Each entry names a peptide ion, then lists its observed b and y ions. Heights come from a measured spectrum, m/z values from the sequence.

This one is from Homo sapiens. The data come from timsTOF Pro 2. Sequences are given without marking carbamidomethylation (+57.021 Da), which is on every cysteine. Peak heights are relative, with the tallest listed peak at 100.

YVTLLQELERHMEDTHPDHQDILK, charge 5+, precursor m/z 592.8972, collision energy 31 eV
364.187(26) = b3
373.281(22) = y3
377.216(48) = y6 2+
477.271(68) = b4
483.256(100) = y8 2+
602.309(64) = y10 2+
659.823(45) = y11 2+
753.425(24) = y6
757.395(60) = b12 2+
858.394(34) = y14 2+
929.954(35) = b15 2+
965.505(76) = y8

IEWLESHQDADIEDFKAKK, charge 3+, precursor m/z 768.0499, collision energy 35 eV
243.134(52) = b2
346.245(55) = y3
368.721(55) = y6 2+
429.213(100) = b3
489.785(68) = y8 2+
542.297(53) = b4
547.298(55) = y9 2+
569.762(52) = b9 2+
582.817(68) = y10 2+
605.280(73) = b10 2+
621.408(66) = y5
662.794(52) = b11 2+
671.340(7) = b5
736.435(33) = y6
758.372(37) = b6
772.889(77) = y13 2+
783.857(46) = b13 2+
816.405(39) = y14 2+
865.478(15) = y7
880.926(63) = y15 2+
895.431(43) = b7
914.905(45) = b15 2+
937.468(64) = y16 2+
978.562(72) = y8
1030.508(54) = y17 2+
1078.518(63) = b18 2+
1093.589(49) = y9
1095.029(32) = y18 2+
1164.626(25) = y10
1279.653(32) = y11
1324.580(13) = b11
1437.664(33) = b12

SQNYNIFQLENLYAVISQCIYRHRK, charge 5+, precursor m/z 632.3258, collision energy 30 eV
580.809(73) = y8 2+
607.247(48) = b5
624.325(100) = y9 2+
680.867(70) = y10 2+
720.331(36) = b6
730.401(71) = y11 2+
765.920(87) = y12 2+
847.451(52) = y13 2+
903.993(74) = y14 2+
961.015(73) = y15 2+
995.458(34) = b8
1025.536(68) = y16 2+
1082.078(43) = y17 2+
1237.585(27) = b10
1351.628(35) = b11

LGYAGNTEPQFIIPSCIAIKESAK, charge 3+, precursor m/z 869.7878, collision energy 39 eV
305.182(25) = y3
334.176(33) = b3
405.213(49) = b4
462.235(21) = b5
510.281(33) = y9 2+
553.797(19) = y10 2+
562.320(19) = y5
576.278(32) = b6
602.324(100) = y11 2+
658.866(37) = y12 2+
675.404(26) = y6
677.325(19) = b7
715.408(29) = y13 2+
746.441(19) = y7
806.368(24) = b8
859.525(23) = y8
901.498(62) = y16 2+
903.421(7) = b9
966.019(37) = y17 2+
1016.543(33) = y18 2+
1031.479(26) = b10
1073.564(39) = y19 2+
1102.075(63) = y20 2+
1106.587(24) = y10
1137.594(23) = y21 2+
1178.548(38) = b11
1195.607(13) = b22 2+
1203.640(43) = y11
1247.636(15) = y23 2+
1291.632(22) = b12
1316.724(17) = y12
1404.716(47) = b13
1576.877(15) = y14

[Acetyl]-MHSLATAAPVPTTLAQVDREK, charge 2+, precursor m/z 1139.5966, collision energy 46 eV
582.270(54) = b5
754.355(61) = b7
825.392(100) = b8
845.448(66) = y7
1453.801(60) = y13

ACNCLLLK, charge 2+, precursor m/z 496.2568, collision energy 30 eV
232.075(45) = b2
260.197(21) = y2
373.281(35) = y3
486.365(15) = y4
506.149(19) = b4
619.233(18) = b5
646.396(36) = y5
732.317(41) = b6
760.439(100) = y6
920.469(12) = y7

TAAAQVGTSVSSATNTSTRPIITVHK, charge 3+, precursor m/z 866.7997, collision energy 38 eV
315.166(95) = b4
443.225(97) = b5
484.288(45) = y4
542.293(86) = b6
599.315(19) = b7
700.362(48) = b8
734.418(45) = y13 2+
769.936(40) = y14 2+
787.394(31) = b9
807.509(51) = y7
813.452(64) = y15 2+
856.968(70) = y16 2+
886.463(29) = b10
906.502(59) = y17 2+
950.018(49) = y18 2+
973.495(12) = b11
1000.542(43) = y19 2+
1001.514(45) = b21 2+
1029.053(100) = y20 2+
1060.527(5) = b12
1078.587(70) = y21 2+
1142.616(55) = y22 2+
1178.135(42) = y23 2+
1213.654(52) = y24 2+
1226.643(38) = b25 2+

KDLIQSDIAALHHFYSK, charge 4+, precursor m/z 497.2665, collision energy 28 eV
357.213(93) = b3
397.208(24) = y3
466.243(99) = y7 2+
470.297(100) = b4
501.761(81) = y8 2+
528.290(87) = b10 2+
537.280(76) = y9 2+
544.277(71) = y4
593.822(19) = y10 2+
681.336(41) = y5
685.388(71) = b6
694.852(31) = y12 2+
800.415(67) = b7
818.394(57) = y6
931.478(37) = y7
984.536(26) = b9
1002.516(42) = y8
1073.553(41) = y9
1186.637(27) = y10

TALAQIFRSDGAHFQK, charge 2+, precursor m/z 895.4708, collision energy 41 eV
275.171(78) = y2
422.240(66) = y3
559.299(53) = y4
687.357(63) = y6
802.384(47) = y7
889.416(88) = y8
901.525(27) = b8
988.557(100) = b9
1045.517(21) = y9
1160.606(53) = b11
1368.702(43) = b13
1504.766(15) = y13

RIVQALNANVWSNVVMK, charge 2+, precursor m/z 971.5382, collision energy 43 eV
369.261(100) = b3
497.319(77) = b4
677.365(84) = y6
681.441(96) = b6
795.484(51) = b7
863.444(62) = y7
962.513(77) = y8
1079.632(27) = b10
1265.711(64) = b11
1445.757(44) = y13

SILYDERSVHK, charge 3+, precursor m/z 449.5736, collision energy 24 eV
201.123(4) = b2
284.172(3) = y2
314.207(4) = b3
378.212(9) = y6 2+
383.240(3) = y3
435.725(5) = y7 2+
470.272(3) = y4
477.271(3) = b4
482.740(2) = b8 2+
517.257(16) = y8 2+
573.799(100) = y9 2+
592.298(4) = b5
626.373(3) = y5
630.341(4) = y10 2+
755.416(6) = y6
870.443(8) = y7
1033.506(12) = y8
1063.542(3) = b9
1146.590(2) = y9

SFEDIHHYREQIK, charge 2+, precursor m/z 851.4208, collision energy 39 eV
479.177(97) = b4
729.320(84) = b6
836.462(100) = y6
866.379(43) = b7
973.521(12) = y7
1110.580(47) = y8

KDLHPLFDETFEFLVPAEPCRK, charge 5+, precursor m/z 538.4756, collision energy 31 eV
429.219(77) = y7 2+
478.753(100) = y8 2+
483.756(66) = b8 2+
494.272(63) = b4
535.295(71) = y9 2+
548.277(58) = b9 2+
560.297(45) = y4
598.801(57) = b10 2+
689.340(60) = y5
704.409(38) = b6
736.856(51) = b12 2+
760.377(62) = y6
857.430(48) = y7
866.933(59) = b14 2+
956.498(20) = y8
966.504(32) = b8
1000.512(59) = b17 2+
1069.582(12) = y9
1196.595(39) = b10
1472.706(30) = b12